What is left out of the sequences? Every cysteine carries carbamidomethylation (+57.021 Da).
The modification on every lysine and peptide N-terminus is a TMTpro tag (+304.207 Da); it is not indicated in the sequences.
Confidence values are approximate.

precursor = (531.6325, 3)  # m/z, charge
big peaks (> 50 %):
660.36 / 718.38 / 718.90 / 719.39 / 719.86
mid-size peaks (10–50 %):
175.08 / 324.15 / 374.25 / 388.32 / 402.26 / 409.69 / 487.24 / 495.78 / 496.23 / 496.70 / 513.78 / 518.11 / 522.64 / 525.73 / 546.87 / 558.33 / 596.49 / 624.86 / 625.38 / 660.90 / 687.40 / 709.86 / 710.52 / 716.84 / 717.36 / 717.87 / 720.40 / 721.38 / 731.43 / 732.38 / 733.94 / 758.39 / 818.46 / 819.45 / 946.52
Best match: RGEGAPYGVGAVR (0.99)
Modified residues: only the fixed ones
Calculated monoisotopic mass: 1591.8755 Da
Error: +0.1 ppm
Intensity explained: 39%
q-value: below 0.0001
Taxon: Streptomyces formicae
Observed mass: 1591.876 Da
Stretches of unproven order: R1-E3, G4-A5, P6-Y7
Peak assignments: 175.08 y1, 324.15 b3++, 388.32 b5++, 402.26 y4, 409.69 y8++, 518.11 b7++ or b2, 525.73 prec-H2O+++, 546.87 b8++, 558.33 y6, 596.49 b9++, 624.86 b10++, 660.36 b11++, 687.40 b4-NH3, 709.86 b12++, 758.39 b5-NH3, 818.46 y8, 819.45 y8 iso1, 946.52 y10

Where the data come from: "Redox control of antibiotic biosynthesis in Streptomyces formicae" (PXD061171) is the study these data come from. Biological source: Streptomyces formicae. Sample conditions: material: whole-cell biomass; medium: SFM agar; time: 5 days growth. Proteins were cut into peptides with trypsin. Instrument = Orbitrap Eclipse; fragmentation = CID. MS2 resolution: low (0.5 m/z tolerance).